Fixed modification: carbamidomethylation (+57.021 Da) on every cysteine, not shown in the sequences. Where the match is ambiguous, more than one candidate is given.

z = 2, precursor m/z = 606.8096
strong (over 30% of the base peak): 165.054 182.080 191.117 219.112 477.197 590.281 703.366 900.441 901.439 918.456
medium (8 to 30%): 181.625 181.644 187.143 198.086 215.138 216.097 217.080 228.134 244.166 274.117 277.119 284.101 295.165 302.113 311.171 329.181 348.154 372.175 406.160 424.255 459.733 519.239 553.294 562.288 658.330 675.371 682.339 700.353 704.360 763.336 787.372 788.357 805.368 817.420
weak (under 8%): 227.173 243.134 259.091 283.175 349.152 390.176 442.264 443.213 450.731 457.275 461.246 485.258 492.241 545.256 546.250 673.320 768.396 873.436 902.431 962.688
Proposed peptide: AFEELINTIY, 99%
Mods: none | Theoretical neutral mass: 1211.6074 Da | Precursor error: -2.3 ppm | Intensity explained: 64% | Cleavages seen: 7 of 9 | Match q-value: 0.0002 | Protein match: GTP-binding protein YPT31/YPT8 (YPT31, P38555) | Taxon: Saccharomyces cerevisiae | Observed mass: 1211.605 Da | Termini: one end was not made by the enzyme | Residues the ladder does not order: A1-F2, N7-T8
Fragment ions: y1 at 182.080, b5 at 590.281, a2 at 191.117, b6 at 703.366, b2 at 219.112, b4 at 477.197, b8-H2O iso1 at 901.439, b8-H2O at 900.441, b8 at 918.456, internal INT at 329.181, internal INT-H2O at 311.171, a5 at 562.288, internal EEL at 372.175, internal NT at 216.097, internal NT-H2O at 198.086, y2 at 295.165, internal FEE at 406.160, b3 at 348.154, internal TI at 215.138, internal FE at 277.119, internal TI-CO at 187.143, a6 at 675.371, internal IN at 228.134, internal EELI at 485.258, internal EL at 243.134, y4-H2O at 492.241, internal LI at 227.173, internal LINT at 442.264, internal EE at 259.091

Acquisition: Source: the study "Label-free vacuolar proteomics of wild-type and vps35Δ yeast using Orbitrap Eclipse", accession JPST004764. Organism(s): Saccharomyces cerevisiae. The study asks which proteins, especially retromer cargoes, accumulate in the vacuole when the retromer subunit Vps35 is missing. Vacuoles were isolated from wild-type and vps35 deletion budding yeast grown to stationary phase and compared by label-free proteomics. Peptides were generated by digestion with trypsin. The fragmentation method was HCD, and the measurements were made on Orbitrap Eclipse.